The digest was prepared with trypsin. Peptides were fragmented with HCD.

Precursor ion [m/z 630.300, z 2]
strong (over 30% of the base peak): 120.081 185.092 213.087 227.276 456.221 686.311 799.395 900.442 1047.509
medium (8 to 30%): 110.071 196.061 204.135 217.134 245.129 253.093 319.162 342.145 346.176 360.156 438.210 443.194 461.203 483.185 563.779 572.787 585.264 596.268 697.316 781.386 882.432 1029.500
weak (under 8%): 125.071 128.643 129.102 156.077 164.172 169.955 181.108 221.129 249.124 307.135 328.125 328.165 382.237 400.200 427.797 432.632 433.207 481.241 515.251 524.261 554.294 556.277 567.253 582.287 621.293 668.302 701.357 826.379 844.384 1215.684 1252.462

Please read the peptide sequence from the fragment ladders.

The precursor appears at m/z 630.300 with charge 2+; its neutral mass is 1258.585 Da.

The y ions, taken from the C-terminus, build up from water plus a proton (19.018):
y2 204.135: +185.117 = perhaps G + K (order unknown)
y3 319.162: +115.027 = D
y4 456.221: +137.059 = H
y5 585.264: +129.043 = E
y6 686.311: +101.047 = T
y7 799.395: +113.084 = L/I
y8 900.442: +101.047 = T
y9 1047.509: +147.067 = F
Mass difference, last y ion to MH+: 212.08 = perhaps D + P (order unknown)

The b ladder begins at 1.007 (a proton) and is read from the N-terminus:
b2 213.087: +212.080 = perhaps D + P (order unknown)
b3 360.156: +147.069 = F
b4 461.203: +101.047 = T

Result: <212.080>FTLTEHD<185.117>, incomplete where a mass is shown. Leu and Ile weigh the same, so both are written L.

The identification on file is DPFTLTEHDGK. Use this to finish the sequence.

- DP: calculated 212.080, observed 212.080
- GK: calculated 185.116, observed 185.117
Total: 1258.583 Da calculated, 1258.585 Da from the precursor.

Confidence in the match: 99%
Peak labels: 900.442: y8 | 120.081: imm(F) | 185.092: a2 | 686.311: y6 | 213.087: b2 | 799.395: y7 | 1047.509: y9 | 456.221: y4 | 217.134: int. PF-CO | 443.194: b4-H2O | 319.162: y3 | 360.156: b3 | 204.135: y2 | 585.264: y5 | 253.093: int. HD | 882.432: y8-H2O | 110.071: imm(H) | 572.787: y10++ | 461.203: b4 | 245.129: int. PF | 1029.500: y9-H2O | 563.779: y10-H2O++ | 342.145: b3-H2O | 483.185: int. TEHD | 781.386: y7-H2O | 346.176: int. PFT | 438.210: y4-H2O | 129.102: y1-H2O | 567.253: y5-H2O | 249.124: int. FT | 668.302: y6-H2O | 621.293: precursor-H2O++ | 515.251: y9-H2O++ | 433.207: a4 | 221.129: int. FT-CO | 481.241: int. LTEH | 524.261: y9++ | 556.277: b5-H2O | 400.200: y7++ | 328.165: int. PFT-H2O